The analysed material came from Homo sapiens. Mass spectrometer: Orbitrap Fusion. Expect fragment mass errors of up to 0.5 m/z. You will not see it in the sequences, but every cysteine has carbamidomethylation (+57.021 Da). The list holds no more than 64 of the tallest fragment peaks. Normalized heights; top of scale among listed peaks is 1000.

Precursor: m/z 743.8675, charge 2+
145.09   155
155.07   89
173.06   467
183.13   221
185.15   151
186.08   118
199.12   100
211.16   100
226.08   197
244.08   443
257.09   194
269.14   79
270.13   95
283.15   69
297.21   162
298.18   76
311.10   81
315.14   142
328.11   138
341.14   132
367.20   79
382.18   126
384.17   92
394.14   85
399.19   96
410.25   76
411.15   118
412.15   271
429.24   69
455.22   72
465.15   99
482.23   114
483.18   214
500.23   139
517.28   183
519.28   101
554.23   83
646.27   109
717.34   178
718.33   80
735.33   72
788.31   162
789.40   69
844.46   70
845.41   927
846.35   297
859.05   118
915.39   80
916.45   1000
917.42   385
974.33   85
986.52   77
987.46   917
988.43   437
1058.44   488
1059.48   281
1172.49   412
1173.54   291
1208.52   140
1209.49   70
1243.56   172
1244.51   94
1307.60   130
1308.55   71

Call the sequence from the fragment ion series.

Precursor m/z 743.8675 at 2+ works out to 1485.720 Da neutral mass.

y series, C-terminal end first, starting from the mass of water plus a proton (19.018):
y 185.15: +166.13 = residues left unassigned
y 517.28: +332.13 = residues left unassigned
y 646.27: +128.99 = E
y 717.34: +71.07 = A
y 788.31: +70.97 = A
y 845.41: +57.10 = G
y 916.45: +71.04 = A
y 987.46: +71.01 = A
y 1058.44: +70.98 = A
y 1172.49: +114.05 = N
y 1243.56: +71.07 = A
Going from the last y ion to the whole peptide (MH+): 243.17 = possibly D + K/Q, or E + N, or G + W, or R + S (order not shown)

Starting from a proton (1.007), the b series reads from the N-terminus:
b2 173.06: +172.05 = possibly A + T, or D + G (order not shown)
b3 244.08: +71.02 = A
b4 315.14: +71.06 = A
b5 429.24: +114.10 = N
b6 500.23: +70.99 = A

So far the sequence reads {172.05}AANAAAGAAE{332.13}{166.13}, with masses in place of the unread parts.

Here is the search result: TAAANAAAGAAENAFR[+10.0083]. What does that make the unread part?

- TA: calculated 172.085, observed 172.05
- NAF: calculated 332.148, observed 332.13
- R[+10.0083]: calculated 166.109, observed 166.13
Total: 1485.720 Da calculated, 1485.720 Da from the precursor.

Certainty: 99%
Marked peaks: 145.09 a2+ | 155.07 b2-H2O+ | 173.06 b2+ | 185.15 y1+ | 226.08 b3-H2O+ | 244.08 b3+ | 297.21 b4-H2O+ | 315.14 b4+ | 411.15 b5-H2O+ | 412.15 b5-NH3+ | 429.24 b5+ | 482.23 b6-H2O+ | 483.18 b6-NH3+ | 500.23 b6+ | 517.28 y4+ | 554.23 b7-NH3+ | 646.27 y5+ | 717.34 y6+ | 718.33 y6+ iso1 | 788.31 y7+ | 789.40 y7+ iso1 | 845.41 y8+ | 846.35 y8+ iso1 | 916.45 y9+ | 917.42 y9+ iso1 | 987.46 y10+ | 988.43 y10+ iso1 | 1058.44 y11+ | 1059.48 y11+ iso1 | 1172.49 y12+ | 1173.54 y12+ iso1 | 1243.56 y13+ | 1244.51 y13+ iso1